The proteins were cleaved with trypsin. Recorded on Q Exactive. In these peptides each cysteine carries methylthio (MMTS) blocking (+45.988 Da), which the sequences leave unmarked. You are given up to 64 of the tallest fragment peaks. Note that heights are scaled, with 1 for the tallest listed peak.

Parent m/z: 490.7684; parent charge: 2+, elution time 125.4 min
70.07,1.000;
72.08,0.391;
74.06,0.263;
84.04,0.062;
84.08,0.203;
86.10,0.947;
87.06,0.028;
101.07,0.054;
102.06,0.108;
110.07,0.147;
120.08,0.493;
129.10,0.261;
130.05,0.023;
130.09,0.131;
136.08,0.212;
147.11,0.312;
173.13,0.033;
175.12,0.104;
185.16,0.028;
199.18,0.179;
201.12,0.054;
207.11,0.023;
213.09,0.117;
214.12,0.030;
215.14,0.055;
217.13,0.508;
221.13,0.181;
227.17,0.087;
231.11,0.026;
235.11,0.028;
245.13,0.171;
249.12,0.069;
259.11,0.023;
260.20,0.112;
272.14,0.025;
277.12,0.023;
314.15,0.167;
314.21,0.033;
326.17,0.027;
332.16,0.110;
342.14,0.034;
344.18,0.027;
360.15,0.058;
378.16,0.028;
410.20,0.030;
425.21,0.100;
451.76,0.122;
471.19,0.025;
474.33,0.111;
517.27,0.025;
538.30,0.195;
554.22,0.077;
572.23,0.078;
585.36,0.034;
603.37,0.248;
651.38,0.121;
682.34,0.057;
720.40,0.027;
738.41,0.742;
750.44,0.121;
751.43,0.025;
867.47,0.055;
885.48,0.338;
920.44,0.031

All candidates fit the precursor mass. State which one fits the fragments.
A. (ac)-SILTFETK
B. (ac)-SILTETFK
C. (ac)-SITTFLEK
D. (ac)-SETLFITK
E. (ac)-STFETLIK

It's E: (ac)-STFETLIK. How many b and y ions does each candidate match? 3 for A, 3 for B, 4 for C, 2 for D and 7 for E.

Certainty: high
Peaks accounted for: Imm-L/I (86.10), Imm-F (120.08), y1 (147.11), Imm-T (74.06), y1-H2O (129.10), y5 (603.37), Imm-K-NH3 (84.08), y1-NH3 (130.09), y6 (750.44), b2-H2O (213.09), y2 (260.20), y4 (474.33), a1 (102.06), Imm-E-H2O (84.04), b3-H2O (360.15), y5-H2O (585.36), b3 (378.16), int. ETL (344.18), int. ETL-H2O (326.17), b1 (130.05)